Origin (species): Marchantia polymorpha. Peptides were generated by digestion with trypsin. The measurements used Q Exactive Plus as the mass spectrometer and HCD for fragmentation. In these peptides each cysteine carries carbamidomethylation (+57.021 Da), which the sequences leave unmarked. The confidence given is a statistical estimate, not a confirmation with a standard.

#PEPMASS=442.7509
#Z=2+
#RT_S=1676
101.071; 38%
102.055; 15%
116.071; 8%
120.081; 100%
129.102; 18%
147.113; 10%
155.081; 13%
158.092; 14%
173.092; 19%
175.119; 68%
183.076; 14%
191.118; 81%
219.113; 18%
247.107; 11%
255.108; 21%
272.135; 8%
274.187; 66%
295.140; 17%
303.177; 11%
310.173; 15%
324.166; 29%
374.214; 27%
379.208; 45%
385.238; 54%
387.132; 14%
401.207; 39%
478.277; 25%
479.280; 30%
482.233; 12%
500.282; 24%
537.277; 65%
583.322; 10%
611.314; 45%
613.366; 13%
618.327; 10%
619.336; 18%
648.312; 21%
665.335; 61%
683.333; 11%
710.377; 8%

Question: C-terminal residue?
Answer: Arginine (R)

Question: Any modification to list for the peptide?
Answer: No, nothing to report.

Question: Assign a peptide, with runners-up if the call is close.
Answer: DRLPEVR, good

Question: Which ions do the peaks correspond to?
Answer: immonium E 102.06, y1-NH3 158.09, y1 175.12, b2-NH3 255.11, b2 272.14, y2 274.19, y6 2+ 385.24, y4 500.28, a5 583.32, b5 611.31, y5 613.37, b6 710.38

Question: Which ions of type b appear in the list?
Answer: b2, b5 and b6.